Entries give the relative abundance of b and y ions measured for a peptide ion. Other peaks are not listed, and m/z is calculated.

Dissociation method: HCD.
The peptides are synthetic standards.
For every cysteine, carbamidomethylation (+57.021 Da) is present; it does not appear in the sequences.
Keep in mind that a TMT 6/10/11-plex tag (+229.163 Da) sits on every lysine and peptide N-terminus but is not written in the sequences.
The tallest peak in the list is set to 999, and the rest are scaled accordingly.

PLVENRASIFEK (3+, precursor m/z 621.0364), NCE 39
376.276 529 y(1)
440.307 220 b(2)
469.785 130 b(6)++
505.318 270 y(2)
539.375 270 b(3)
548.819 70 b(8)++
597.346 480 y(8)++
605.361 50 b(9)++
652.387 410 y(3)
661.867 50 y(9)++
668.418 240 b(4)
711.401 80 y(10)++
743.417 80 b(11)++
765.471 80 y(4)
767.943 70 y(11)++
782.461 50 b(5)
852.503 999 y(5)
923.540 120 y(6)

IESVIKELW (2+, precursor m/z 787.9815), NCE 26
205.097 60 y(1)
343.254 190 b(1)
472.297 180 b(2)
559.329 70 b(3)
564.873 160 b(6)++
629.395 460 b(7)++
658.397 110 b(4)
685.937 999 b(8)++
771.481 90 b(5)
804.482 140 y(4)
917.566 130 y(5)
1016.634 60 y(6)
1103.666 180 y(7)
1232.709 240 y(8)

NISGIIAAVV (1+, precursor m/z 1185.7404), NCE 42
288.192 20 y(3)
344.213 999 b(1)
457.297 350 b(2)
544.329 440 b(3)
601.351 969 b(4)
714.435 430 b(5)
827.519 150 b(6)
898.556 100 b(7)
969.593 20 b(8)

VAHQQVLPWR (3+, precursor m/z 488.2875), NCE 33
175.119 270 y(1)
229.629 110 y(3)++
269.171 200 b(3)++
329.239 130 b(1)
333.200 699 b(4)++
361.198 60 y(2)
397.230 999 b(5)++
400.276 619 b(2)
446.764 420 b(6)++
458.251 859 y(3)
503.306 130 b(7)++
532.293 40 y(8)++
537.335 859 b(3)
567.812 30 y(9)++
571.335 599 y(4)
665.393 150 b(4)
670.404 589 y(5)
798.462 460 y(6)
926.521 100 y(7)